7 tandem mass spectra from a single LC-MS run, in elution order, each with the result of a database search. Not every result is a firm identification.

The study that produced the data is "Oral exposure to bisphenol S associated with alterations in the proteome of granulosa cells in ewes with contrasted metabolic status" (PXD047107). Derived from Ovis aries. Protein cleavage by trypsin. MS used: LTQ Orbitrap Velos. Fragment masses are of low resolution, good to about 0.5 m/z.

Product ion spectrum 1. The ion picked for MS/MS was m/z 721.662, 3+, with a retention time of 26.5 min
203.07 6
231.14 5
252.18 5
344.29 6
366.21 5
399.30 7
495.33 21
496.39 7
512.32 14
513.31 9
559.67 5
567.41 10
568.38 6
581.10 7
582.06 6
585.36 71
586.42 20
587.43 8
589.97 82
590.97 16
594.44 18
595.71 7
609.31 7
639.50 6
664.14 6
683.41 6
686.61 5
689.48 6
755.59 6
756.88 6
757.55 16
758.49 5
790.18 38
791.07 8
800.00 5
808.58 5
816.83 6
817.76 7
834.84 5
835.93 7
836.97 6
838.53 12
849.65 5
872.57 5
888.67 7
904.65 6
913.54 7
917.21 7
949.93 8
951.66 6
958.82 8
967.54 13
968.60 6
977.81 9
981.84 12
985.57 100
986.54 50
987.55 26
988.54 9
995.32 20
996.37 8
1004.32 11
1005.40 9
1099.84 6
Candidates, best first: {"MVLENFGGDGHARGDSVSHR with a sodium ion in place of a proton (+21.982 Da); the site is not settled": "90%"}
Annotated peaks:
203.07 6 unknown
231.14 5 b_2
252.18 5 unknown
344.29 6 b_3
366.21 5 unknown
399.30 7 y_3
495.33 21 b_4
496.39 7 b_4 M+1
512.32 14 unknown
513.31 9 unknown
559.67 5 unknown
567.41 10 y_5-H2O
568.38 6 unknown
581.10 7 unknown
582.06 6 unknown
585.36 71 y_5
586.42 20 y_5 M+1
587.43 8 unknown
589.97 82 y_11^2+
590.97 16 unknown
594.44 18 unknown
595.71 7 unknown
609.31 7 b_5
639.50 6 unknown
664.14 6 unknown
683.41 6 y_6-NH3
686.61 5 unknown
689.48 6 unknown
755.59 6 unknown
756.88 6 unknown
757.55 16 y_7
758.49 5 y_7 M+1
790.18 38 b_15^2+
791.07 8 unknown
800.00 5 unknown
808.58 5 unknown
816.83 6 unknown
817.76 7 unknown
834.84 5 unknown
835.93 7 unknown
836.97 6 unknown
838.53 12 unknown
849.65 5 unknown
872.57 5 unknown
888.67 7 unknown
904.65 6 unknown
913.54 7 y_8
917.21 7 unknown
949.93 8 unknown
951.66 6 unknown
958.82 8 unknown
967.54 13 unknown
968.60 6 unknown
977.81 9 unknown
981.84 12 unknown
985.57 100 b_9
986.54 50 b_9 M+1
987.55 26 unknown
988.54 9 unknown
995.32 20 b_19^2+
996.37 8 unknown
1004.32 11 unknown
1005.40 9 unknown
1099.84 6 unknown

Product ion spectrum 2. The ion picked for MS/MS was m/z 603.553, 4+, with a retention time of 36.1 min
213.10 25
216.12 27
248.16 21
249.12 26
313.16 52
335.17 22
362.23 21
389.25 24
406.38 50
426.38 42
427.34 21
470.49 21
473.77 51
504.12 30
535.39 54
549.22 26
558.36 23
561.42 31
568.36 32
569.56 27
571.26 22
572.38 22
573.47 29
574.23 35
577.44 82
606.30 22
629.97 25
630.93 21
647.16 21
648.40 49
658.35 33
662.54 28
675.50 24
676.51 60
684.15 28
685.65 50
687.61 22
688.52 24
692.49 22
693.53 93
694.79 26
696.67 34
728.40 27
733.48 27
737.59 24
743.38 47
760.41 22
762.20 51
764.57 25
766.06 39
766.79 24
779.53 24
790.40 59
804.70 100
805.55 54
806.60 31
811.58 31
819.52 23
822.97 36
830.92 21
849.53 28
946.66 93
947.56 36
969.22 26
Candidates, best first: {"AIKISYNPDEPSKPSNIESATK with a sodium ion in place of a proton (+21.982 Da); the site is not settled": "90%"}
Annotated peaks:
213.10 25 unknown
216.12 27 unknown
248.16 21 y_2
249.12 26 unknown
313.16 52 b_3
335.17 22 unknown
362.23 21 unknown
389.25 24 y_4-NH3
406.38 50 y_4
426.38 42 b_4
427.34 21 unknown
470.49 21 unknown
473.77 51 unknown
504.12 30 unknown
535.39 54 y_5
549.22 26 unknown
558.36 23 unknown
561.42 31 unknown
568.36 32 unknown
569.56 27 unknown
571.26 22 unknown
572.38 22 unknown
573.47 29 unknown
574.23 35 unknown
577.44 82 b_10^2+
606.30 22 unknown
629.97 25 y_12^2+
630.93 21 unknown
647.16 21 unknown
648.40 49 y_6
658.35 33 unknown
662.54 28 unknown
675.50 24 unknown
676.51 60 b_6
684.15 28 unknown
685.65 50 unknown
687.61 22 unknown
688.52 24 unknown
692.49 22 unknown
693.53 93 unknown
694.79 26 unknown
696.67 34 unknown
728.40 27 unknown
733.48 27 b_13^2+
737.59 24 unknown
743.38 47 y_20^3+
760.41 22 unknown
762.20 51 unknown
764.57 25 unknown
766.06 39 unknown
766.79 24 unknown
779.53 24 unknown
790.40 59 b_7
804.70 100 unknown
805.55 54 unknown
806.60 31 unknown
811.58 31 y_15^2+
819.52 23 unknown
822.97 36 unknown
830.92 21 unknown
849.53 28 y_8
946.66 93 y_9
947.56 36 y_9 M+1
969.22 26 unknown

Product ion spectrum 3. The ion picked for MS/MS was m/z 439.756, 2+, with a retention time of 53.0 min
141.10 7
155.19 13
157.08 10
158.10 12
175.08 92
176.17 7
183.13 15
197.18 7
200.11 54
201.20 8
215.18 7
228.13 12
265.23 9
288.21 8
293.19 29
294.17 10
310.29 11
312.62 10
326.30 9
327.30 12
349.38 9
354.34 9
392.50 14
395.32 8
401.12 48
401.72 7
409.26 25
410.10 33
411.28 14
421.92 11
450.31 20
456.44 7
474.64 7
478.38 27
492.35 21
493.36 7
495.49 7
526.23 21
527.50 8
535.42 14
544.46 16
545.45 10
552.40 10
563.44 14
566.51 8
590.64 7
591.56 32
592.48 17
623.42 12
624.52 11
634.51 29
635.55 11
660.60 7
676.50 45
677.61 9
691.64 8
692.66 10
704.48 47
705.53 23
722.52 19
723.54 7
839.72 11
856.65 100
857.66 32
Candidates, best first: {"NIVEILR + a sodium ion in place of a proton (+21.982 Da) (site open)": "90%"}
Annotated peaks:
141.10 7 unknown
155.19 13 unknown
157.08 10 unknown
158.10 12 y_1-NH3
175.08 92 y_1
176.17 7 unknown
183.13 15 unknown
197.18 7 unknown
200.11 54 a_2
201.20 8 unknown
215.18 7 unknown
228.13 12 b_2
265.23 9 unknown
288.21 8 y_2
293.19 29 unknown
294.17 10 unknown
310.29 11 b_3-NH3
312.62 10 unknown
326.30 9 y_5^2+
327.30 12 b_3
349.38 9 unknown
354.34 9 unknown
392.50 14 unknown
395.32 8 unknown
401.12 48 y_3
401.72 7 unknown
409.26 25 unknown
410.10 33 unknown
411.28 14 unknown
421.92 11 unknown
450.31 20 unknown
456.44 7 unknown
474.64 7 unknown
478.38 27 b_4
492.35 21 unknown
493.36 7 unknown
495.49 7 unknown
526.23 21 unknown
527.50 8 unknown
535.42 14 unknown
544.46 16 unknown
545.45 10 unknown
552.40 10 y_4
563.44 14 unknown
566.51 8 unknown
590.64 7 unknown
591.56 32 b_5
592.48 17 b_5 M+1
623.42 12 unknown
624.52 11 unknown
634.51 29 unknown
635.55 11 unknown
660.60 7 unknown
676.50 45 unknown
677.61 9 unknown
691.64 8 unknown
692.66 10 unknown
704.48 47 b_6
705.53 23 b_6 M+1
722.52 19 unknown
723.54 7 unknown
839.72 11 unknown
856.65 100 unknown
857.66 32 unknown

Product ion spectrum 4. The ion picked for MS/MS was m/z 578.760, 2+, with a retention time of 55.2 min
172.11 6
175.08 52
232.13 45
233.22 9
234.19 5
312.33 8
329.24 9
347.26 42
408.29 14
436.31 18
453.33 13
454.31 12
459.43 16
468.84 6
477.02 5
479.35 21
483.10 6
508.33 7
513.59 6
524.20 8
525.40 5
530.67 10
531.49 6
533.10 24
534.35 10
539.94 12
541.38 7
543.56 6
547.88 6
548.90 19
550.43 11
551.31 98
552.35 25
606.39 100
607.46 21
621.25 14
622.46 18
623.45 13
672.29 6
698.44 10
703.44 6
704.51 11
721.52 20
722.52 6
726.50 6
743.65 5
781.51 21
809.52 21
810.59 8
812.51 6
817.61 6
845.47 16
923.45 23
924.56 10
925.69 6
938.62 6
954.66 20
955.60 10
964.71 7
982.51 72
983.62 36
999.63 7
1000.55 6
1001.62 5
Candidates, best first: {"GNLEDFFHR with a sodium ion in place of a proton (+21.982 Da) (unlocalised)": "90%"}
Annotated peaks:
172.11 6 b_2
175.08 52 y_1
232.13 45 unknown
233.22 9 unknown
234.19 5 unknown
312.33 8 y_2
329.24 9 unknown
347.26 42 unknown
408.29 14 a_4
436.31 18 b_4
453.33 13 unknown
454.31 12 unknown
459.43 16 y_3
468.84 6 unknown
477.02 5 unknown
479.35 21 unknown
483.10 6 unknown
508.33 7 unknown
513.59 6 unknown
524.20 8 unknown
525.40 5 unknown
530.67 10 unknown
531.49 6 unknown
533.10 24 unknown
534.35 10 b_5-NH3
539.94 12 unknown
541.38 7 y_8-H2O^2+
543.56 6 unknown
547.88 6 unknown
548.90 19 unknown
550.43 11 y_8^2+
551.31 98 b_5
552.35 25 b_5 M+1
606.39 100 y_4
607.46 21 y_4 M+1
621.25 14 unknown
622.46 18 unknown
623.45 13 unknown
672.29 6 unknown
698.44 10 b_6
703.44 6 y_5-H2O
704.51 11 unknown
721.52 20 y_5
722.52 6 y_5 M+1
726.50 6 unknown
743.65 5 unknown
781.51 21 unknown
809.52 21 unknown
810.59 8 unknown
812.51 6 unknown
817.61 6 unknown
845.47 16 b_7
923.45 23 unknown
924.56 10 unknown
925.69 6 unknown
938.62 6 unknown
954.66 20 unknown
955.60 10 unknown
964.71 7 unknown
982.51 72 b_8
983.62 36 b_8 M+1
999.63 7 unknown
1000.55 6 unknown
1001.62 5 unknown

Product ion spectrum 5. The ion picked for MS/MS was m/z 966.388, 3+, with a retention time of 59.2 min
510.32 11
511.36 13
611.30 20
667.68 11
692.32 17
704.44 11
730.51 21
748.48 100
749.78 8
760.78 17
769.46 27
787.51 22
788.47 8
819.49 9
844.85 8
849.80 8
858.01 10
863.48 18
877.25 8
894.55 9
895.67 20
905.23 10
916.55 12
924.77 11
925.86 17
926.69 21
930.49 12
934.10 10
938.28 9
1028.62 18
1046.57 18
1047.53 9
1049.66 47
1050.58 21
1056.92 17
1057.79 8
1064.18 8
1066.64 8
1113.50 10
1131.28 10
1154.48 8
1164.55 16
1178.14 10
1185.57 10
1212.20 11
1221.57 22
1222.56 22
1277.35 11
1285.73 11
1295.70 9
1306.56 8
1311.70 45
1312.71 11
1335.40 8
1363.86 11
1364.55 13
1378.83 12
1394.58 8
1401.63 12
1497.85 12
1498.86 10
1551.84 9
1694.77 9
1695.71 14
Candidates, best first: not identified

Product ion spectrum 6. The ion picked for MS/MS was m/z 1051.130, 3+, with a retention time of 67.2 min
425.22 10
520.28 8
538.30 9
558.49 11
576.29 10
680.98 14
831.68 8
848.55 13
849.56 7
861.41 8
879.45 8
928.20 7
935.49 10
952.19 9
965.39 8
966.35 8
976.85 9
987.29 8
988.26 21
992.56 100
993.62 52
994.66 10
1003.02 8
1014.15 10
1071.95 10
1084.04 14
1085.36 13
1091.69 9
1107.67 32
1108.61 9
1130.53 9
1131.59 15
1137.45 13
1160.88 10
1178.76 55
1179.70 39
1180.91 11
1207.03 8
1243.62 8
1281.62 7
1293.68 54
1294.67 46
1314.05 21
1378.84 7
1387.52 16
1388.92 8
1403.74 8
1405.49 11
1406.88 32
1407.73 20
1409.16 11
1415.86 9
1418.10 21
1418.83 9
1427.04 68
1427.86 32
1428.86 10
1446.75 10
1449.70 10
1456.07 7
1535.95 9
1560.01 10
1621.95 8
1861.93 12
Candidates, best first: {"NGQPESEDKYGTTTSQLDADGSYFLYSR, carrying a sodium ion in place of a proton (+21.982 Da) at an undetermined site": "90%"}
Annotated peaks:
425.22 10 unknown
520.28 8 unknown
538.30 9 y_4
558.49 11 unknown
576.29 10 unknown
680.98 14 unknown
831.68 8 unknown
848.55 13 y_6
849.56 7 y_6 M+1
861.41 8 b_8-H2O
879.45 8 b_8
928.20 7 unknown
935.49 10 y_7
952.19 9 unknown
965.39 8 unknown
966.35 8 unknown
976.85 9 unknown
987.29 8 unknown
988.26 21 unknown
992.56 100 y_8
993.62 52 y_8 M+1
994.66 10 unknown
1003.02 8 unknown
1014.15 10 b_19-H2O^2+
1071.95 10 unknown
1084.04 14 unknown
1085.36 13 unknown
1091.69 9 unknown
1107.67 32 y_9
1108.61 9 y_9 M+1
1130.53 9 unknown
1131.59 15 unknown
1137.45 13 y_20^2+
1160.88 10 unknown
1178.76 55 y_10
1179.70 39 y_10 M+1
1180.91 11 unknown
1207.03 8 unknown
1243.62 8 unknown
1281.62 7 unknown
1293.68 54 y_11
1294.67 46 y_11 M+1
1314.05 21 y_23^2+
1378.84 7 unknown
1387.52 16 unknown
1388.92 8 unknown
1403.74 8 unknown
1405.49 11 unknown
1406.88 32 y_12
1407.73 20 y_12 M+1
1409.16 11 unknown
1415.86 9 unknown
1418.10 21 unknown
1418.83 9 unknown
1427.04 68 y_25^2+
1427.86 32 unknown
1428.86 10 unknown
1446.75 10 unknown
1449.70 10 unknown
1456.07 7 unknown
1535.95 9 unknown
1560.01 10 unknown
1621.95 8 y_14
1861.93 12 unknown

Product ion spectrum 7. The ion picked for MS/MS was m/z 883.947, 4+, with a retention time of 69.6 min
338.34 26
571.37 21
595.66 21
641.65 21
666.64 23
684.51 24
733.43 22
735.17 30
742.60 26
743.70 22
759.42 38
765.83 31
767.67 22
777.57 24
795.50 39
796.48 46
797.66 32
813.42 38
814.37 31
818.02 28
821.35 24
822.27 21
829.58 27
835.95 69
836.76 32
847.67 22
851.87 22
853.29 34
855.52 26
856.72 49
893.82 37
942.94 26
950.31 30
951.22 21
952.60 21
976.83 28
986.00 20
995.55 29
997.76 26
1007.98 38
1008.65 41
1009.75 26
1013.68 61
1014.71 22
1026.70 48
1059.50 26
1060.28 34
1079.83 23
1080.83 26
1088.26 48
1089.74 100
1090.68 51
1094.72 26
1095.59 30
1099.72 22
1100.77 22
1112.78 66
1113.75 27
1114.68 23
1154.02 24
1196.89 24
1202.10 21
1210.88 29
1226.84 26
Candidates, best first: {"FAHTNIESLVNKYDDDGEGITLFRPSHLTNK at M+1": "85%", "FAHTNIESLVNKYDDDGEGITLFRPSHLTN(deam)K": "10%"}
The extra dalton could be deamidation or an isotope peak.
Annotated peaks, assuming the first:
338.34 26 b_3-H2O
571.37 21 b_5
595.66 21 unknown
641.65 21 unknown
666.64 23 unknown
684.51 24 b_6
733.43 22 unknown
735.17 30 unknown
742.60 26 y_13^2+
743.70 22 unknown
759.42 38 b_13^2+
765.83 31 unknown
767.67 22 unknown
777.57 24 unknown
795.50 39 b_7-H2O
796.48 46 y_7
797.66 32 unknown
813.42 38 b_7
814.37 31 unknown
818.02 28 unknown
821.35 24 unknown
822.27 21 unknown
829.58 27 unknown
835.95 69 y_15^2+
836.76 32 unknown
847.67 22 unknown
851.87 22 unknown
853.29 34 unknown
855.52 26 unknown
856.72 49 unknown
893.82 37 unknown
942.94 26 unknown
950.31 30 unknown
951.22 21 unknown
952.60 21 y_8
976.83 28 unknown
986.00 20 unknown
995.55 29 b_9-H2O
997.76 26 unknown
1007.98 38 y_18^2+
1008.65 41 unknown
1009.75 26 unknown
1013.68 61 b_9
1014.71 22 b_9 M+1
1026.70 48 unknown
1059.50 26 unknown
1060.28 34 unknown
1079.83 23 unknown
1080.83 26 unknown
1088.26 48 unknown
1089.74 100 y_19^2+
1090.68 51 unknown
1094.72 26 b_10-H2O
1095.59 30 unknown
1099.72 22 y_9
1100.77 22 unknown
1112.78 66 b_10
1113.75 27 b_10 M+1
1114.68 23 unknown
1154.02 24 y_20^2+
1196.89 24 unknown
1202.10 21 unknown
1210.88 29 y_21^2+
1226.84 26 b_11